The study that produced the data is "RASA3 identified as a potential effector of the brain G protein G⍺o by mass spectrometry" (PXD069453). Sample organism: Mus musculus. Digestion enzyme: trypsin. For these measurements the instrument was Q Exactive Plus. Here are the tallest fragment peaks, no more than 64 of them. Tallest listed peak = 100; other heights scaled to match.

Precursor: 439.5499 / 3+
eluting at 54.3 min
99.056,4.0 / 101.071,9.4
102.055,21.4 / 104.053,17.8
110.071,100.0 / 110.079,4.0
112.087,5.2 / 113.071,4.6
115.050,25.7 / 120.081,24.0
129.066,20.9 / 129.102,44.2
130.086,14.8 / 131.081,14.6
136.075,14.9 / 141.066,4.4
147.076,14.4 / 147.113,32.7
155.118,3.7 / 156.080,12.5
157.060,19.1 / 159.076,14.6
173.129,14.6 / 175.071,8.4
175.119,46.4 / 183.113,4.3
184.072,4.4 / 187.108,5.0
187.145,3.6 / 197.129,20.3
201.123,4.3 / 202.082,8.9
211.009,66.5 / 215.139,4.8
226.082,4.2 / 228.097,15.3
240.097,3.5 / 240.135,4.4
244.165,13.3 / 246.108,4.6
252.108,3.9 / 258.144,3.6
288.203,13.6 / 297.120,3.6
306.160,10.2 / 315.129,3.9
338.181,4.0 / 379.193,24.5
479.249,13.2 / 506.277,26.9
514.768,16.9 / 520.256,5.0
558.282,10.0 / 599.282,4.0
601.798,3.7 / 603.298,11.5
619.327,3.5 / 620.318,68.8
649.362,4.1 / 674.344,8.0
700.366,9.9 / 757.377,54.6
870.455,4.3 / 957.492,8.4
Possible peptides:
1. GGSSASLHNSLMR | very strong
Modified residues: none
Calculated mass: 1315.6303 Da
Precursor mass error: -1.8 ppm
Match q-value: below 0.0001
Protein match: Sodium/potassium/calcium exchanger 2 (Slc24a2, Q8BUN9)
Protein positions: 332-344
Organism: Mus musculus
Order not fixed by the main ion series: S10-L11
Identified fragments: 175.119 [y1], 306.160 [y2], 506.277 [y4], 620.318 [y5], 757.377 [y6], 379.193 [y6 2+], 870.455 [y7], 957.492 [y8], 479.249 [y8 2+], 514.768 [y9 2+], 558.282 [y10 2+], 601.798 [y11 2+], 115.050 [b2], 202.082 [b3], 603.298 [y5-NH3], 184.072 [b3-H2O], 131.081 [SA-CO internal], 141.066 [SA-H2O internal], 147.076 [SS-CO internal], 157.060 [SS-H2O internal], 159.076 [SA internal], 173.129 [SL-CO internal], 175.071 [SS internal], 183.113 [SL-H2O internal], 201.123 [SL internal], 228.097 [SSA-H2O internal], 246.108 [SSA internal], 252.108 [HN internal], 338.181 [SLH internal], 104.053 [immonium M], 110.071 [immonium H], 112.087 [immonium R-NH3]